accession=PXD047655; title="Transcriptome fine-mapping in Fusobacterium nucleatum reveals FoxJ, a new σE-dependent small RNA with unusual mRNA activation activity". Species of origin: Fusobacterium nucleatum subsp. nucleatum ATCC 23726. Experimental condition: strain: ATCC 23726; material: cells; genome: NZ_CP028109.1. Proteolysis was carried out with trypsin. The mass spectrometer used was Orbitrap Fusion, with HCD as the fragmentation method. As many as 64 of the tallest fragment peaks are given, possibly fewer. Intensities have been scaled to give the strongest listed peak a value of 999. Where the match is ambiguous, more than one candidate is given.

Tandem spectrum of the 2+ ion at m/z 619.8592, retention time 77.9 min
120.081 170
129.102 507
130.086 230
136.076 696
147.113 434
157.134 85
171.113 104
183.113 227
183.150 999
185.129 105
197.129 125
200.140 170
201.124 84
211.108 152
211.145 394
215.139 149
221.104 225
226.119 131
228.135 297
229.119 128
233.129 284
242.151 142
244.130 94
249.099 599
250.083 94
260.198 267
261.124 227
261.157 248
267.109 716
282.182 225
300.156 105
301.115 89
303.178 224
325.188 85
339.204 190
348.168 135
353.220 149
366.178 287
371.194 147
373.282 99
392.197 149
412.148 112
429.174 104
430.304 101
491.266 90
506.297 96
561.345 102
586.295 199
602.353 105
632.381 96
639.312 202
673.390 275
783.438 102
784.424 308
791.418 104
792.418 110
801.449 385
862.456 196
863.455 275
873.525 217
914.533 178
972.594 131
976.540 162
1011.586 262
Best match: INPIQANDILK (prob. 0.99)
Molecular formula: C55H95N15O17
Calculated monoisotopic mass: 1237.7030 Da
Error: +0.7 ppm
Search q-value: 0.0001
Source protein: HD domain-containing protein (HMPREF0397_1140, D5RD55)
Position in protein: 166-176
Protein's organism: Fusobacterium nucleatum
Observed mass: 1237.704 Da
Residues whose order the peaks leave open: I1-N2, N7-D8
Ion assignments: y1+ +K at 147.113 | y2+ +L at 260.198 | y3+ +I at 373.282 | y5+ +ND at 602.353 | y6+ +A at 673.390 | y7+ +Q at 801.449 | y8+ +I at 914.533 | y9+ +P at 1011.586 | y9++ at 506.297 | b2+ +IN at 228.135 | b3+ +P at 325.188 | y1-H2O+ at 129.102 | y1-NH3+ at 130.086 | y7-H2O+ at 783.438 | y7-NH3+ at 784.424 | b2-NH3+ at 211.108 | a2+ at 200.140 | int AND at 301.115 | int PIQ at 339.204 | int QAND at 429.174 | int PIQAND at 639.312